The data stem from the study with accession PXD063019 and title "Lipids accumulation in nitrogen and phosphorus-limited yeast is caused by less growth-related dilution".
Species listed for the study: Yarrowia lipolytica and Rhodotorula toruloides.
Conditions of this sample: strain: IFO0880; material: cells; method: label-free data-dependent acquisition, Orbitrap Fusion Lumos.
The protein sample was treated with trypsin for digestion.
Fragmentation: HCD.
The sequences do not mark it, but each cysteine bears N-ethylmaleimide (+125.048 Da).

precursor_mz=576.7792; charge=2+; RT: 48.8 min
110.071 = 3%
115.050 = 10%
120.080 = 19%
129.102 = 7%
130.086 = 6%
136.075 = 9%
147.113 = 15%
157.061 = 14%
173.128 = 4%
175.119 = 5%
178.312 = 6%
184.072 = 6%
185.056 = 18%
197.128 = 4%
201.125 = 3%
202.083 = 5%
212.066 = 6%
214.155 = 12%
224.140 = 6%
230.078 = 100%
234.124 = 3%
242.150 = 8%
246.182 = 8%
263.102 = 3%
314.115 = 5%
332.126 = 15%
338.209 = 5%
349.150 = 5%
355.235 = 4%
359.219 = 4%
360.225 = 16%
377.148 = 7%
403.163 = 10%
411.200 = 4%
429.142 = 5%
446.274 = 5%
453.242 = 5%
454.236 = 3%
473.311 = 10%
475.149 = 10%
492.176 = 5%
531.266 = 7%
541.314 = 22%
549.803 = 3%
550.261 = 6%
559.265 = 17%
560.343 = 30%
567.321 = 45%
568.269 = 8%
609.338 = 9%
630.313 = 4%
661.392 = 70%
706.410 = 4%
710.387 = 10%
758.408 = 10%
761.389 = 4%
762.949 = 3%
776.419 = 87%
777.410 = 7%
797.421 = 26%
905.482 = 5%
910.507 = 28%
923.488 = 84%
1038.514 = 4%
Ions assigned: y1 = 147.113, y2 = 246.182, y3 = 360.225, y4 = 473.311, y5 = 560.343, y6 = 661.392, y7 = 776.419, y8 = 923.488, y9 = 1038.514, b2 = 230.078, b3 = 377.148, b4 = 492.176, y1-H2O = 129.102, y1-NH3 = 130.086, y7-H2O = 758.408, y8-H2O = 905.482, y8-H2O 2+ = 453.242, b2-H2O = 212.066, b4-NH3 = 475.149, a2 = 202.083, a3 = 349.150, precursor-NH3 2+ = 568.269, internal SL-CO = 173.128, internal SL = 201.125, internal N[Deamidated]F = 263.102, imm(F) = 120.080
Rank 1: NN[Deamidated]FDTSLNVK - 90%; else N[Deamidated]NFDTSLNVK - 10%
Modified residues: deamidation on N2 | Elemental formula: C49H77N13O19 | Theoretical neutral mass: 1151.5459 Da | Precursor error: -1.8 ppm | Share of listed intensity explained: 60% | Bond coverage: 9 of 9 | Neutral mass: 1151.544 Da